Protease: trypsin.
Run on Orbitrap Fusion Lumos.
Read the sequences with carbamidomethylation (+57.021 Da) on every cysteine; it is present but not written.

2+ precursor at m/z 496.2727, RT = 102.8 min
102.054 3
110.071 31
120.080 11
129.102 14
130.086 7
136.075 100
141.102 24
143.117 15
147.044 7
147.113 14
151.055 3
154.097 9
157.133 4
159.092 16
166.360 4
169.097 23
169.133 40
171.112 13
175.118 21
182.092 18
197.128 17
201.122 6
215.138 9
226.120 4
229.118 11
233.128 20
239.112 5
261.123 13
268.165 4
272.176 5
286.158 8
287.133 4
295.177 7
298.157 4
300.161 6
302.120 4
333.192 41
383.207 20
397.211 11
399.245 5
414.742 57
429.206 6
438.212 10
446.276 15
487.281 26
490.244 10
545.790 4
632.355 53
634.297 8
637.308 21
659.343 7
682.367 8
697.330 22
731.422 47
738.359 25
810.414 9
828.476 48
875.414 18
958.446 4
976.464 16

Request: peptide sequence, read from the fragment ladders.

With m/z 496.2727 and charge 2+, the precursor has a neutral mass of 990.531 Da.

y ladder as read from the C-terminus, with water plus a proton (19.018) as the base:
y1 147.113: +128.095 = K
y2 333.192: +186.079 = W
y3 446.276: +113.084 = L/I
y4 632.355: +186.079 = W
y5 731.422: +99.067 = V
y6 828.476: +97.054 = P
Spacing between the final y ion and MH+: 163.06 = Y

So the match is YPVWLWK, and its mass works out to 990.533 Da. The ladders do not distinguish L from I.

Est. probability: 0.99
Fragment matches:
129.102 → y1-H2O
130.086 → y1-NH3
136.075 → Imm-Y
147.113 → y1
159.092 → Imm-W
169.133 → internal PV-CO
197.128 → internal PV
233.128 → a2
261.123 → b2
333.192 → y2
383.207 → internal PVW
414.742 → y6 2+
446.276 → y3
632.355 → y4
682.367 → internal PVWLW
731.422 → y5
828.476 → y6